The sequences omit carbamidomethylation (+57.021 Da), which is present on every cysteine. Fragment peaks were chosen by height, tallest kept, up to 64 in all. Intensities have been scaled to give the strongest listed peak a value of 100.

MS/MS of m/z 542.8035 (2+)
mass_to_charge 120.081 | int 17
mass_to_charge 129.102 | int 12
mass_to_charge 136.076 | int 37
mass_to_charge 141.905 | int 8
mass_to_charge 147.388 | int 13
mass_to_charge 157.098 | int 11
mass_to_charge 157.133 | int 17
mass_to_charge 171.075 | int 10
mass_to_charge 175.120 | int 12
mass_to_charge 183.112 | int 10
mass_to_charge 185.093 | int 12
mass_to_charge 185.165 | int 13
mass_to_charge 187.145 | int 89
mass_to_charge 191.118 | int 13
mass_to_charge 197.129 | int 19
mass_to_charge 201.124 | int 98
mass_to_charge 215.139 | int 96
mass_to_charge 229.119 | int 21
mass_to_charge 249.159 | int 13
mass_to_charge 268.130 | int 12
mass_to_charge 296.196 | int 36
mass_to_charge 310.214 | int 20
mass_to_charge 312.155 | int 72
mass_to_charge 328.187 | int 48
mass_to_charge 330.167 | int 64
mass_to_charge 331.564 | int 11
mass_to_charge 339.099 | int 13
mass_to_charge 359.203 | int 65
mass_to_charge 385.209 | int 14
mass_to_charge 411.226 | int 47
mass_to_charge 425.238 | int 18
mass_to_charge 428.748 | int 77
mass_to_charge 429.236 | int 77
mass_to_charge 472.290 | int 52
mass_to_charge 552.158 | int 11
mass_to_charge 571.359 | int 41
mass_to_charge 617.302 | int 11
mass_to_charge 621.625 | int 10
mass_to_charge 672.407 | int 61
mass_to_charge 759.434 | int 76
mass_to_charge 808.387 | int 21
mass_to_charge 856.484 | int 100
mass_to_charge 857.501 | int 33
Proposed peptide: EVPSTVIPSR
Assignment confidence: very strong, 99%
Calculated monoisotopic mass: 1083.5924 Da
Precursor mass error: +0.0 ppm
Explained intensity: 45%
Bond coverage: 7 of 9
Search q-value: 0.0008
Observed mass: 1083.592 Da
Residues whose order the peaks leave open: E1-V2, P8-S9
Peaks accounted for:
m/z 157.098: int PS-CO
m/z 175.120: y1
m/z 185.093: int PS
m/z 197.129: int VP
m/z 201.124: a2
m/z 229.119: b2
m/z 310.214: int VIP
m/z 359.203: y3
m/z 385.209: int VPST
m/z 428.748: y8^2+
m/z 472.290: y4
m/z 571.359: y5
m/z 672.407: y6
m/z 759.434: y7
m/z 856.484: y8

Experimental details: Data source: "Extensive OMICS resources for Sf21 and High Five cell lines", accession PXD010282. Organisms in this study: Spodoptera frugiperda and Trichoplusia ni. The sample: strain: High Five; material: cells; extract: tryptic peptides, high pH reversed-phase prefractionated; method: MaxQuant Andromeda peak list, HCD FTMS. Digestion enzyme: trypsin. Fragments with a clear isotope pattern were recalculated as singly charged ions.